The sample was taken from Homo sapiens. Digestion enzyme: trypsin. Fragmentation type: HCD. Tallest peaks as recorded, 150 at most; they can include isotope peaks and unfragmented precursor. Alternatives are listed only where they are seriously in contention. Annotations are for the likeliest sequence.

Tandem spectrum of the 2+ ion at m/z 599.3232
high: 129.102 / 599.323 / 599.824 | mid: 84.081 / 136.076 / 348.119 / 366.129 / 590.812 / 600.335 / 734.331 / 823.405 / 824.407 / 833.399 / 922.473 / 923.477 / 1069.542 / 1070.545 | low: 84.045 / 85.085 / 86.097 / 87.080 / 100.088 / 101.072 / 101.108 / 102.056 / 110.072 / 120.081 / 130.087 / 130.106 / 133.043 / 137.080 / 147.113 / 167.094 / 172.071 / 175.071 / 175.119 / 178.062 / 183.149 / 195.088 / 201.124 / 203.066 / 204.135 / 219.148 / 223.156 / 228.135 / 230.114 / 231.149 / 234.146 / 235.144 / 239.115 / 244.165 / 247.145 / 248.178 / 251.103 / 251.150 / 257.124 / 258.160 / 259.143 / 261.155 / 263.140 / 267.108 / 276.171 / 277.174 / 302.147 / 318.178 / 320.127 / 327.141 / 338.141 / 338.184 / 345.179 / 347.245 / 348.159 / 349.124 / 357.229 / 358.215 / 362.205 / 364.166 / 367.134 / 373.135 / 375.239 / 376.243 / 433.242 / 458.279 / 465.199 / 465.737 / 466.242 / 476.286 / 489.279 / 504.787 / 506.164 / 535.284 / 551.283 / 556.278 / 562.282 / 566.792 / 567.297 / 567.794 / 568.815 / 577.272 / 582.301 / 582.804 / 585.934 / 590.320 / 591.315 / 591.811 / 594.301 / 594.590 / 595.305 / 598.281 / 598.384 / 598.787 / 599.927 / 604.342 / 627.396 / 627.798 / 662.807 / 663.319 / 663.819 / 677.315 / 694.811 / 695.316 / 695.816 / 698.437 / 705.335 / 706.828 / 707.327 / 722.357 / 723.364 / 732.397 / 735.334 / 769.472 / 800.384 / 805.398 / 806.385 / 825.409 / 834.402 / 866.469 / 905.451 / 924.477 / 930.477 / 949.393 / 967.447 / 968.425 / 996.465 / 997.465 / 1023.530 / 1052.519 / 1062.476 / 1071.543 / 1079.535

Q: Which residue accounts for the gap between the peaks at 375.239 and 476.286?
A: They sit 101.047 apart, and that matches threonine (T) (residue mass 101.048).

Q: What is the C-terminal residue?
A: Arginine, i.e. R.

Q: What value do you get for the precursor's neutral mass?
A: By the relation M = (m/z − 1.00728) × 2, M is 1196.632 Da.

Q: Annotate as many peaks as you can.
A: 175.119 y(1), 338.184 y(2), 466.242 y(3), 594.301 y(4), 722.357 y(5), 823.405 y(6), 922.473 y(7), 1069.542 y(8), 276.171 b(2), 375.239 b(3), 476.286 b(4), 604.342 b(5), 732.397 b(6), 1023.530 b(8), 577.272 y(4)-17, 705.335 y(5)-17, 805.398 y(6)-18, 806.385 y(6)-17, 905.451 y(7)-17, 1052.519 y(8)-17, 258.160 b(2)-18, 259.143 b(2)-17, 357.229 b(3)-18, 358.215 b(3)-17, 458.279 b(4)-18, 101.108 a(1), 248.178 a(2), 347.245 a(3), 590.320 prec-18^2, 590.812 prec-17^2, 599.323 prec^2, 201.124 int(VT), 219.148 int(FV-28), 230.114 int(TQ), 247.145 int(FV), 257.124 int(QQ), 84.045 imm. Q-17, 84.081 imm. K-17, 101.072 imm. Q, 120.081 imm. F, 136.076 imm. Y, 85.085 imm. K-17 M+1, 137.080 imm. Y M+1, 277.174 b(2) M+1, 376.243 b(3) M+1, 591.315 prec-17^2 M+1, 591.811 prec-17^2 M+2, 595.305 y(4) M+1, 599.824 prec^2 M+1, 723.364 y(5) M+1, 824.407 y(6) M+1, 825.409 y(6) M+2, 923.477 y(7) M+1, 924.477 y(7) M+2, 1070.545 y(8) M+1, 1071.543 y(8) M+2

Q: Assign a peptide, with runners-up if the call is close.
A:
* KFVTQQQYR [99%]

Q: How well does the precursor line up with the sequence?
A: Computed m/z 599.3224, giving +1.4 ppm error.